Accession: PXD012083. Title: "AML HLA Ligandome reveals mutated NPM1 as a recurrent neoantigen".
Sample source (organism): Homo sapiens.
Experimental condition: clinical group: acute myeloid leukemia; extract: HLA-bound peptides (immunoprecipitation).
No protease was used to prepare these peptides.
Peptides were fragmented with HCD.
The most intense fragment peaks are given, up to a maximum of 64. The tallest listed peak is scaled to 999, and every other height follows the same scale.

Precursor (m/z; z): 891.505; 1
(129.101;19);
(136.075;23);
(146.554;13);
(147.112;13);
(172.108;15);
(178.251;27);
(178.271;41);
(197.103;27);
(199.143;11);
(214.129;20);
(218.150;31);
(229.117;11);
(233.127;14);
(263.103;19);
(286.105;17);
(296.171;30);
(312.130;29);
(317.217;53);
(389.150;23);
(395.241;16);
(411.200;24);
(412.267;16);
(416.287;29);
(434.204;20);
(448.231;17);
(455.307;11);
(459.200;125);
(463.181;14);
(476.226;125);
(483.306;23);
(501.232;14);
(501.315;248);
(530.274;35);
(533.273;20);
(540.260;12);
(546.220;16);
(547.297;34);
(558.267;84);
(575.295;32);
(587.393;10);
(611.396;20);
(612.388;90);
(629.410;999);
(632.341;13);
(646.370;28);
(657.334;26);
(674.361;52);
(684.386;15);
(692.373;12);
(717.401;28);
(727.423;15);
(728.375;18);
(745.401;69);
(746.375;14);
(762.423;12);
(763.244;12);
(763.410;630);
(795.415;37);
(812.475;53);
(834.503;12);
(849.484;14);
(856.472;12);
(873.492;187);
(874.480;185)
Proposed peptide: FDGRVVAK (0.99)
Mods: none
Monoisotopic mass: 890.4974 Da
Intensity explained: 59%
Backbone bonds with an ion: 5 of 7
Protein: Calcium load-activated calcium channel (TMCO1, Q9UM00)
Observed mass: 890.498 Da
Order not fixed by the main ion series: F1-D2, G3-R4
Peak assignments: 129.101: y1-18, 147.112: y1, 199.143: internal VV, 214.129: internal GR, 218.150: y2, 263.103: b2, 317.217: y3, 412.267: internal GRVV, 416.287: y4, 448.231: a4, 459.200: b4-17, 476.226: b4, 547.297: a5, 558.267: b5-17, 575.295: b5, 612.388: y6-17, 629.410: y6, 646.370: a6, 657.334: b6-17, 674.361: b6, 717.401: a7, 728.375: b7-17, 745.401: b7, 873.492: precursor-18, 874.480: precursor-17